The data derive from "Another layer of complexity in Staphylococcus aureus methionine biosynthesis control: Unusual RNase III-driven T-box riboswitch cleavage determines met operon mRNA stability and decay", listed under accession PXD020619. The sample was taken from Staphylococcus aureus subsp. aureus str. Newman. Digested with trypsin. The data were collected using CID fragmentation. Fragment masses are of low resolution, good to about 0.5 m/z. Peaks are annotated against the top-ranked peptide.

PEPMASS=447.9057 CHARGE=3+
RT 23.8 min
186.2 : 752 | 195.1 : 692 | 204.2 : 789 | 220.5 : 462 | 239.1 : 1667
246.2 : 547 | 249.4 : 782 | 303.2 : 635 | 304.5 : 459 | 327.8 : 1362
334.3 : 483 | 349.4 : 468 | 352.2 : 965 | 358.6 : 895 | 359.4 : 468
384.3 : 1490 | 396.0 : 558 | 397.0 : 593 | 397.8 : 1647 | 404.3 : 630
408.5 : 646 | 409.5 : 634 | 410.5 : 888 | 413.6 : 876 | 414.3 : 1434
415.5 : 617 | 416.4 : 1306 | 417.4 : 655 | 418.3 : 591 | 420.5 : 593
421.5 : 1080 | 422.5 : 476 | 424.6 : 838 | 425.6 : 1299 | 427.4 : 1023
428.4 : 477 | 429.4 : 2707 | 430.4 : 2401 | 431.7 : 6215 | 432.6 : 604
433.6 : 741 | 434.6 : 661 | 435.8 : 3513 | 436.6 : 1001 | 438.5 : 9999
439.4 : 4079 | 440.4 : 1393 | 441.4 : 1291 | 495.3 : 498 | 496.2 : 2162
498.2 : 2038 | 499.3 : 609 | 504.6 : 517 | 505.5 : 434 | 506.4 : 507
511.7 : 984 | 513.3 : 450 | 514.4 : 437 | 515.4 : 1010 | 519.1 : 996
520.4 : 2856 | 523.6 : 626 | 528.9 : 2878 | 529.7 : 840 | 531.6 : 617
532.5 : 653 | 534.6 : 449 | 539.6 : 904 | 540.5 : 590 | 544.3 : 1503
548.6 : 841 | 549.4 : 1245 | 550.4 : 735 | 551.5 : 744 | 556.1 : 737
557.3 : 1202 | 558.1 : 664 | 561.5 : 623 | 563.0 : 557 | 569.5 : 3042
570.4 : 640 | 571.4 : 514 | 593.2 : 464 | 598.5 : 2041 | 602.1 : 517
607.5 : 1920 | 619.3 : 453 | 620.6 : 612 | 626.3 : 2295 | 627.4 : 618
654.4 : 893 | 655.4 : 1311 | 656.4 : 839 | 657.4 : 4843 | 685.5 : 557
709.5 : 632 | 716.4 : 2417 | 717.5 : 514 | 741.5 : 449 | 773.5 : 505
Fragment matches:
204.2  y2 +GK
303.2  y3 +V
569.5  y5 +EH
716.4  y6 +F
384.3  b3 +RVQ
498.2  b5 +GG
626.3  b6 +Q
773.5  b7 +F
520.4  b9 2+ +EH
598.5  b11 2+ +VG
499.3  b5 isotope
570.4  y5 isotope
627.4  b6 isotope
717.5  y6 isotope
Call: RVQGGQFEHVGK, 0.99
Molecular formula: C58H92N20O17 | Theoretical neutral mass: 1340.6949 Da | Protein: UvrB/UvrC motif domain protein (NWMN_0485, A0A0H3K763) | Location: 96-107 | Measured neutral mass: 1340.695 Da